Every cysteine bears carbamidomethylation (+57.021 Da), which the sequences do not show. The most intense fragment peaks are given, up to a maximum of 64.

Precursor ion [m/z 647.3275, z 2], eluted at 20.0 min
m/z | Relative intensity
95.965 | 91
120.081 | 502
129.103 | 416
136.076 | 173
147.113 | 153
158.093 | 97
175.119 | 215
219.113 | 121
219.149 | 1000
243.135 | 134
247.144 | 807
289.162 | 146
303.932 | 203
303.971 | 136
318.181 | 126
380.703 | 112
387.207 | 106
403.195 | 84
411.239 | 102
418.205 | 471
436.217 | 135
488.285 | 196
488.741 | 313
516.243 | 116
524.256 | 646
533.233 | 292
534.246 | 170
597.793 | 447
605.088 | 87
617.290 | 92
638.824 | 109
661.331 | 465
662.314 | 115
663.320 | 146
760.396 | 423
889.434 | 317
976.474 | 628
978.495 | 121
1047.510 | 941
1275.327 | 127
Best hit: VFASEVKDEGGR, probability 0.99
PTMs: none; Chemical formula: C55H88N16O20; Precursor error: +3.4 ppm; Share of listed intensity explained: 76%; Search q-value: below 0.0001; Protein match: AMP deaminase 1 (Ampd1, Q3V1D3); Taxon: Mus musculus; Neutral mass: 1292.640 Da; Residues whose order the peaks leave open: none
Annotated peaks: immonium F (120.081), y1-NH3 (158.093), y1 (175.119), internal FA (219.113), a2 (219.149), b2 (247.144), y3 (289.162), b3 (318.181), y7^2 (380.703), b4-H2O (387.207), y4 (418.205), y8-H2O^2 (436.217), y9^2 (488.741), b5-H2O (516.243), y10^2 (524.256), y5 (533.233), y11^2 (597.793), y6 (661.331), y7 (760.396), y8 (889.434), y9 (976.474), y10 (1047.510)

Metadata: Sample species: Mus musculus. Protease used: trypsin. Tandem mass spectra were obtained on Q Exactive HF by means of HCD fragmentation.